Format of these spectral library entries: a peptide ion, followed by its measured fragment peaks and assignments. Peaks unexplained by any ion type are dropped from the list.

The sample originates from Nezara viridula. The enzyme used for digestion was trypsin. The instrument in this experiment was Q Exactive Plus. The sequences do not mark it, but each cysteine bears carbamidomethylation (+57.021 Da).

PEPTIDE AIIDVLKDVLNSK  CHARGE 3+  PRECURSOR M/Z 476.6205
157.133 / 100.0 <a2>;
622.364 / 58.8 <y11^2>;
803.461 / 25.2 <y7>;
565.822 / 23.9 <y10^2>;
185.128 / 21.8 <b2>;
129.102 / 19.6 <y1-H2O>;
328.184 / 19.6 <int. IDV>;
675.365 / 18.2 <y6>;
229.118 / 15.1 <int. ID>;
916.539 / 12.7 <y8>;
234.144 / 10.8 <y2>;
508.309 / 10.0 <y9^2>;
461.269 / 9.1 <y4>;
458.775 / 8.4 <y8^2>;
348.186 / 7.8 <y3>;
402.235 / 4.3 <y7^2>;
560.334 / 4.1 <y5>;
1015.603 / 4.0 <y9>;
201.123 / 3.6 <int. ID-CO>;
147.112 / 3.6 <y1>;
215.101 / 3.4 <int. DV>;
130.086 / 2.8 <y1-NH3>;
342.200 / 2.8 <int. IID>;
441.266 / 2.7 <int. IIDV>;
216.135 / 2.4 <y2-H2O>
Confidence: high, 99%